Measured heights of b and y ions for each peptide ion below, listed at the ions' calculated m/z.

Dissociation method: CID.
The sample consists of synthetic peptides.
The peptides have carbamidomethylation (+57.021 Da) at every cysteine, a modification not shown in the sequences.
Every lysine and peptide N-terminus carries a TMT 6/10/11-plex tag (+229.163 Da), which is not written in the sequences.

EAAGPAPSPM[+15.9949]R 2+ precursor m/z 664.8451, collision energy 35
m/z:359.213 | intensity:635 | label:b(1)
m/z:414.705 | intensity:24 | label:y(8)^2
m/z:419.207 | intensity:94 | label:y(3)
m/z:430.250 | intensity:494 | label:b(2)
m/z:485.742 | intensity:12 | label:y(10)^2
m/z:501.287 | intensity:800 | label:b(3)
m/z:506.239 | intensity:35 | label:y(4)
m/z:558.308 | intensity:541 | label:b(4)
m/z:603.292 | intensity:353 | label:y(5)
m/z:655.361 | intensity:588 | label:b(5)
m/z:674.329 | intensity:24 | label:y(6)
m/z:726.398 | intensity:1000 | label:b(6)
m/z:771.382 | intensity:329 | label:y(7)
m/z:823.451 | intensity:24 | label:b(7)
m/z:828.403 | intensity:518 | label:y(8)
m/z:899.440 | intensity:306 | label:y(9)
m/z:910.483 | intensity:541 | label:b(8)
m/z:970.477 | intensity:435 | label:y(10)
m/z:1154.571 | intensity:153 | label:b(10)

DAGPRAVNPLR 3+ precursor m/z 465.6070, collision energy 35
m/z:175.119 | intensity:90 | label:y(1)
m/z:345.197 | intensity:320 | label:b(1)
m/z:363.708 | intensity:40 | label:b(5)^2
m/z:385.256 | intensity:40 | label:y(3)
m/z:399.227 | intensity:10 | label:b(6)^2
m/z:416.234 | intensity:20 | label:b(2)
m/z:448.761 | intensity:30 | label:b(7)^2
m/z:473.256 | intensity:40 | label:b(3)
m/z:490.293 | intensity:10 | label:y(9)^2
m/z:499.299 | intensity:50 | label:y(4)
m/z:505.783 | intensity:190 | label:b(8)^2
m/z:525.812 | intensity:1000 | label:y(10)^2
m/z:554.309 | intensity:90 | label:b(9)^2
m/z:598.367 | intensity:40 | label:y(5)
m/z:610.851 | intensity:160 | label:b(10)^2
m/z:669.404 | intensity:40 | label:y(6)

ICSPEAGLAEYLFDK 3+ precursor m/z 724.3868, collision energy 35
m/z:343.254 | intensity:36 | label:b(1)
m/z:376.276 | intensity:678 | label:y(1)
m/z:457.763 | intensity:71 | label:y(5)^2
m/z:491.303 | intensity:536 | label:y(2)
m/z:503.285 | intensity:107 | label:b(2)
m/z:522.284 | intensity:36 | label:y(6)^2
m/z:557.803 | intensity:71 | label:y(7)^2
m/z:590.317 | intensity:71 | label:b(3)
m/z:614.345 | intensity:286 | label:y(8)^2
m/z:638.371 | intensity:1000 | label:y(3)
m/z:642.855 | intensity:107 | label:y(9)^2
m/z:678.374 | intensity:179 | label:y(10)^2
m/z:742.895 | intensity:107 | label:y(11)^2
m/z:751.455 | intensity:286 | label:y(4)
m/z:791.422 | intensity:36 | label:y(12)^2
m/z:816.412 | intensity:71 | label:b(5)
m/z:834.938 | intensity:143 | label:y(13)^2
m/z:887.449 | intensity:71 | label:b(6)
m/z:914.518 | intensity:143 | label:y(5)
m/z:944.471 | intensity:107 | label:b(7)
m/z:1043.561 | intensity:71 | label:y(6)
m/z:1057.555 | intensity:107 | label:b(8)
m/z:1128.592 | intensity:36 | label:b(9)
m/z:1257.635 | intensity:71 | label:b(10)

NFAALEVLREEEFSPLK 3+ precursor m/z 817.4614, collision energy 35
m/z:293.710 | intensity:22 | label:y(3)^2
m/z:344.213 | intensity:174 | label:b(1)
m/z:376.276 | intensity:478 | label:y(1)
m/z:489.360 | intensity:152 | label:y(2)
m/z:491.282 | intensity:261 | label:b(2)
m/z:562.319 | intensity:261 | label:b(3)
m/z:586.413 | intensity:935 | label:y(3)
m/z:622.372 | intensity:283 | label:b(9)^2
m/z:633.356 | intensity:283 | label:b(4)
m/z:673.445 | intensity:543 | label:y(4)
m/z:682.375 | intensity:109 | label:y(9)^2
m/z:686.893 | intensity:217 | label:b(10)^2
m/z:738.917 | intensity:65 | label:y(10)^2
m/z:746.440 | intensity:283 | label:b(5)
m/z:751.414 | intensity:935 | label:b(11)^2
m/z:788.451 | intensity:1000 | label:y(11)^2
m/z:820.513 | intensity:65 | label:y(5)
m/z:852.972 | intensity:65 | label:y(12)^2
m/z:875.482 | intensity:696 | label:b(6)
m/z:889.470 | intensity:348 | label:b(13)^2
m/z:909.514 | intensity:109 | label:y(13)^2
m/z:932.986 | intensity:326 | label:b(14)^2
m/z:945.033 | intensity:370 | label:y(14)^2
m/z:949.556 | intensity:304 | label:y(6)
m/z:974.551 | intensity:304 | label:b(7)
m/z:980.551 | intensity:500 | label:y(15)^2
m/z:981.512 | intensity:196 | label:b(15)^2
m/z:1038.054 | intensity:348 | label:b(16)^2
m/z:1054.085 | intensity:457 | label:y(16)^2
m/z:1078.598 | intensity:130 | label:y(7)
m/z:1087.635 | intensity:196 | label:b(8)
m/z:1207.641 | intensity:152 | label:y(8)
m/z:1476.826 | intensity:65 | label:y(10)
m/z:1501.821 | intensity:22 | label:b(11)
m/z:1630.864 | intensity:43 | label:b(12)
m/z:1777.932 | intensity:22 | label:b(13)
m/z:1864.964 | intensity:65 | label:b(14)

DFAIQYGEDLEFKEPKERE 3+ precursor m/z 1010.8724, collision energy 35
m/z:304.162 | intensity:20 | label:y(2)
m/z:345.197 | intensity:120 | label:b(1)
m/z:433.204 | intensity:10 | label:y(3)
m/z:444.261 | intensity:50 | label:y(5)^2
m/z:492.266 | intensity:110 | label:b(2)
m/z:563.303 | intensity:220 | label:b(3)
m/z:676.387 | intensity:190 | label:b(4)
m/z:687.411 | intensity:40 | label:y(7)^2
m/z:760.945 | intensity:310 | label:y(8)^2
m/z:790.462 | intensity:20 | label:y(4)
m/z:804.445 | intensity:230 | label:b(5)
m/z:825.467 | intensity:50 | label:y(9)^2
m/z:882.009 | intensity:1000 | label:y(10)^2
m/z:887.515 | intensity:450 | label:y(5)
m/z:939.522 | intensity:200 | label:y(11)^2
m/z:967.509 | intensity:290 | label:b(6)
m/z:1016.557 | intensity:50 | label:y(6)
m/z:1024.530 | intensity:50 | label:b(7)
m/z:1032.554 | intensity:80 | label:y(13)^2
m/z:1072.551 | intensity:270 | label:b(14)^2
m/z:1114.086 | intensity:230 | label:y(14)^2
m/z:1121.078 | intensity:10 | label:b(15)^2
m/z:1153.573 | intensity:110 | label:b(8)
m/z:1178.115 | intensity:90 | label:y(15)^2
m/z:1234.657 | intensity:140 | label:y(16)^2
m/z:1268.600 | intensity:380 | label:b(9)
m/z:1270.176 | intensity:270 | label:y(17)^2
m/z:1299.707 | intensity:10 | label:b(16)^2
m/z:1343.710 | intensity:310 | label:y(18)^2
m/z:1364.228 | intensity:80 | label:b(17)^2
m/z:1373.815 | intensity:60 | label:y(7)
m/z:1381.684 | intensity:30 | label:b(10)
m/z:1510.726 | intensity:60 | label:b(11)
m/z:1520.884 | intensity:40 | label:y(8)
m/z:1649.926 | intensity:10 | label:y(9)
m/z:1657.795 | intensity:20 | label:b(12)
m/z:1763.010 | intensity:20 | label:y(10)

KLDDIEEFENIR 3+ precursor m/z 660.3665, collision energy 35
m/z:288.203 | intensity:10 | label:y(2)
m/z:294.218 | intensity:40 | label:b(1)^2
m/z:350.760 | intensity:30 | label:b(2)^2
m/z:402.246 | intensity:80 | label:y(3)
m/z:408.273 | intensity:330 | label:b(3)^2
m/z:465.787 | intensity:1000 | label:b(4)^2
m/z:522.329 | intensity:80 | label:b(5)^2
m/z:531.289 | intensity:20 | label:y(4)
m/z:587.428 | intensity:210 | label:b(1)
m/z:640.294 | intensity:70 | label:y(10)^2
m/z:651.371 | intensity:140 | label:b(7)^2
m/z:678.357 | intensity:100 | label:y(5)
m/z:724.906 | intensity:120 | label:b(8)^2
m/z:789.427 | intensity:250 | label:b(9)^2
m/z:807.400 | intensity:80 | label:y(6)
m/z:815.539 | intensity:10 | label:b(3)
m/z:846.448 | intensity:240 | label:b(10)^2
m/z:902.990 | intensity:50 | label:b(11)^2
m/z:930.566 | intensity:10 | label:b(4)
m/z:936.442 | intensity:60 | label:y(7)
m/z:1049.526 | intensity:200 | label:y(8)
m/z:1164.553 | intensity:100 | label:y(9)
m/z:1279.580 | intensity:10 | label:y(10)

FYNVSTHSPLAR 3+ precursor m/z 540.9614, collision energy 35
m/z:175.119 | intensity:112 | label:y(1)
m/z:246.156 | intensity:50 | label:y(2)
m/z:272.166 | intensity:25 | label:y(5)^2
m/z:340.696 | intensity:375 | label:y(6)^2
m/z:359.240 | intensity:38 | label:y(3)
m/z:377.239 | intensity:250 | label:b(1)
m/z:391.219 | intensity:275 | label:y(7)^2
m/z:434.735 | intensity:213 | label:y(8)^2
m/z:456.293 | intensity:1000 | label:y(4)
m/z:484.270 | intensity:137 | label:y(9)^2
m/z:541.291 | intensity:25 | label:y(10)^2
m/z:543.325 | intensity:38 | label:y(5)
m/z:583.296 | intensity:837 | label:b(8)^2
m/z:622.823 | intensity:125 | label:y(11)^2
m/z:631.822 | intensity:112 | label:b(9)^2
m/z:654.345 | intensity:675 | label:b(3)
m/z:680.384 | intensity:462 | label:y(6)
m/z:688.364 | intensity:188 | label:b(10)^2
m/z:723.883 | intensity:238 | label:b(11)^2
m/z:753.413 | intensity:413 | label:b(4)
m/z:781.432 | intensity:288 | label:y(7)
m/z:840.445 | intensity:188 | label:b(5)
m/z:868.464 | intensity:150 | label:y(8)
m/z:941.493 | intensity:275 | label:b(6)
m/z:967.532 | intensity:25 | label:y(9)

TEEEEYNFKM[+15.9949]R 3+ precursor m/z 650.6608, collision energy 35
m/z:552.297 | intensity:1000 | label:y(6)^2
m/z:589.303 | intensity:333 | label:b(3)
m/z:616.818 | intensity:333 | label:y(7)^2
m/z:718.346 | intensity:667 | label:b(4)
m/z:814.914 | intensity:333 | label:b(9)^2
m/z:847.388 | intensity:1000 | label:b(5)

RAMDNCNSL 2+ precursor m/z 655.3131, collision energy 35
m/z:219.134 | intensity:20 | label:y(2)
m/z:333.177 | intensity:10 | label:y(3)
m/z:352.192 | intensity:290 | label:b(4)^2
m/z:386.271 | intensity:50 | label:b(1)
m/z:409.213 | intensity:60 | label:b(5)^2
m/z:457.308 | intensity:30 | label:b(2)
m/z:489.228 | intensity:100 | label:b(6)^2
m/z:493.208 | intensity:30 | label:y(4)
m/z:546.250 | intensity:630 | label:b(7)^2
m/z:588.349 | intensity:90 | label:b(3)
m/z:589.766 | intensity:960 | label:b(8)^2
m/z:607.250 | intensity:290 | label:y(5)
m/z:703.376 | intensity:1000 | label:b(4)
m/z:817.419 | intensity:50 | label:b(5)
m/z:924.355 | intensity:10 | label:y(8)
m/z:977.449 | intensity:20 | label:b(6)
m/z:1091.492 | intensity:40 | label:b(7)

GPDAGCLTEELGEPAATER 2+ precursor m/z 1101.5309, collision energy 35
m/z:405.209 | intensity:30 | label:y(3)
m/z:476.246 | intensity:50 | label:y(4)
m/z:499.271 | intensity:960 | label:b(3)
m/z:547.283 | intensity:30 | label:y(5)
m/z:570.308 | intensity:110 | label:b(4)
m/z:627.330 | intensity:200 | label:b(5)
m/z:644.336 | intensity:1000 | label:y(6)
m/z:773.379 | intensity:70 | label:y(7)
m/z:787.361 | intensity:240 | label:b(6)
m/z:788.370 | intensity:90 | label:y(14)^2
m/z:830.400 | intensity:290 | label:y(8)
m/z:852.399 | intensity:20 | label:y(16)^2
m/z:900.445 | intensity:170 | label:b(7)
m/z:943.484 | intensity:380 | label:y(9)
m/z:958.439 | intensity:80 | label:y(18)^2
m/z:1001.492 | intensity:160 | label:b(8)
m/z:1072.527 | intensity:360 | label:y(10)
m/z:1130.535 | intensity:240 | label:b(9)
m/z:1201.570 | intensity:120 | label:y(11)
m/z:1259.578 | intensity:430 | label:b(10)
m/z:1302.617 | intensity:180 | label:y(12)
m/z:1372.662 | intensity:280 | label:b(11)
m/z:1415.701 | intensity:190 | label:y(13)
m/z:1429.683 | intensity:140 | label:b(12)
m/z:1558.726 | intensity:840 | label:b(13)
m/z:1575.732 | intensity:80 | label:y(14)
m/z:1632.753 | intensity:180 | label:y(15)
m/z:1655.778 | intensity:20 | label:b(14)
m/z:1703.791 | intensity:980 | label:y(16)
m/z:1726.816 | intensity:60 | label:b(15)
m/z:1797.853 | intensity:30 | label:b(16)
m/z:1818.817 | intensity:20 | label:y(17)
m/z:1898.900 | intensity:20 | label:b(17)
m/z:1915.870 | intensity:80 | label:y(18)

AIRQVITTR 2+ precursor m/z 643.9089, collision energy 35
m/z:301.207 | intensity:200 | label:b(1)
m/z:414.291 | intensity:200 | label:b(2)
m/z:506.329 | intensity:200 | label:b(7)^2
m/z:556.853 | intensity:800 | label:b(8)^2
m/z:570.393 | intensity:400 | label:b(3)
m/z:589.367 | intensity:400 | label:y(5)
m/z:717.425 | intensity:400 | label:y(6)
m/z:797.519 | intensity:200 | label:b(5)
m/z:910.604 | intensity:400 | label:b(6)
m/z:1011.651 | intensity:200 | label:b(7)
m/z:1112.699 | intensity:1000 | label:b(8)

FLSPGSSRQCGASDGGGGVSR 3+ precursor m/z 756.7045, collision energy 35
m/z:262.151 | intensity:10 | label:y(2)
m/z:377.239 | intensity:160 | label:b(1)
m/z:418.241 | intensity:10 | label:y(4)
m/z:475.262 | intensity:30 | label:y(5)
m/z:490.323 | intensity:170 | label:b(2)
m/z:531.301 | intensity:120 | label:b(8)^2
m/z:532.284 | intensity:30 | label:y(6)
m/z:540.230 | intensity:20 | label:y(12)^2
m/z:577.355 | intensity:290 | label:b(3)
m/z:589.305 | intensity:1000 | label:y(7)
m/z:595.330 | intensity:60 | label:b(9)^2
m/z:604.260 | intensity:20 | label:y(13)^2
m/z:674.407 | intensity:40 | label:b(4)
m/z:675.345 | intensity:60 | label:b(10)^2
m/z:682.310 | intensity:30 | label:y(14)^2
m/z:703.856 | intensity:20 | label:b(11)^2
m/z:704.332 | intensity:120 | label:y(8)
m/z:725.826 | intensity:120 | label:y(15)^2
m/z:731.429 | intensity:80 | label:b(5)
m/z:739.375 | intensity:120 | label:b(12)^2
m/z:769.342 | intensity:30 | label:y(16)^2
m/z:782.891 | intensity:60 | label:b(13)^2
m/z:791.364 | intensity:170 | label:y(9)
m/z:797.853 | intensity:30 | label:y(17)^2
m/z:818.461 | intensity:80 | label:b(6)
m/z:840.404 | intensity:910 | label:b(14)^2
m/z:846.379 | intensity:270 | label:y(18)^2
m/z:862.401 | intensity:40 | label:y(10)
m/z:868.915 | intensity:40 | label:b(15)^2
m/z:889.895 | intensity:170 | label:y(19)^2
m/z:897.426 | intensity:60 | label:b(16)^2
m/z:905.493 | intensity:50 | label:b(7)
m/z:919.423 | intensity:110 | label:y(11)
m/z:925.936 | intensity:120 | label:b(17)^2
m/z:946.437 | intensity:340 | label:y(20)^2
m/z:954.447 | intensity:270 | label:b(18)^2
m/z:1003.981 | intensity:140 | label:b(19)^2
m/z:1047.497 | intensity:140 | label:b(20)^2
m/z:1061.594 | intensity:20 | label:b(8)
m/z:1079.453 | intensity:50 | label:y(12)
m/z:1189.653 | intensity:10 | label:b(9)
m/z:1207.512 | intensity:30 | label:y(13)
m/z:1450.645 | intensity:20 | label:y(15)